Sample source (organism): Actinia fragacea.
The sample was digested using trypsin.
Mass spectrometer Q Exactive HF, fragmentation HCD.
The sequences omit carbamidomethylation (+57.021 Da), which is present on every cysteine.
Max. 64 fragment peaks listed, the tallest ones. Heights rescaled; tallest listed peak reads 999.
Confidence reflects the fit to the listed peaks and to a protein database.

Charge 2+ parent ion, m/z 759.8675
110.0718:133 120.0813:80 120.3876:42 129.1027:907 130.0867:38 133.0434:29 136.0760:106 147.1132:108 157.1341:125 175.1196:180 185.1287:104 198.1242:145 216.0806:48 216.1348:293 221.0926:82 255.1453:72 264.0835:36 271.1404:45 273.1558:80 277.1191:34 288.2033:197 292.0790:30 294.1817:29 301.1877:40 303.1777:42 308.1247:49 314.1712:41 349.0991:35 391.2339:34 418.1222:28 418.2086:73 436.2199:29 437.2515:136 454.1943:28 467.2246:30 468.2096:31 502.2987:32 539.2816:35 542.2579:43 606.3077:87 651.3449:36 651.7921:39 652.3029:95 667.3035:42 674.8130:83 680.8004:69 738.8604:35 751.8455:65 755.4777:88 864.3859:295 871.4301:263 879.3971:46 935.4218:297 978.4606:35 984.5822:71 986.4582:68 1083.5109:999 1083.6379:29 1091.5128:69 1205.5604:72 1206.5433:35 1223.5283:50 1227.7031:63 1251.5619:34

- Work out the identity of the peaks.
  m/z 175.1196: y1
m/z 437.2515: y3
m/z 651.3449: y5
m/z 871.4301: y7
m/z 986.4582: y8
m/z 1083.5109: y9
m/z 542.2579: y9++
m/z 606.3077: y10++
m/z 221.0926: b2
m/z 308.1247: b3
m/z 436.2199: b4
m/z 418.2086: b4-H2O
m/z 255.1453: internal GSK-H2O
m/z 273.1558: internal GSK
m/z 136.0760: immonium Y

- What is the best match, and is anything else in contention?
  YGSKPDGYVDYVR
Probability: 99%

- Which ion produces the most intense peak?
  m/z: 1083.5109 | Ion: y9 | Description: the last 9 residues (PDGYVDYVR), charge 1+

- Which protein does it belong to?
  Glutamate dehydrogenase (LOC116302216, A0A6P8IK58, Actinia tenebrosa), residues 416 to 428.

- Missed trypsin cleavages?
  No site was missed.

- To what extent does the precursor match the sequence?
  We calculate m/z 759.8648, so the error is +3.5 ppm.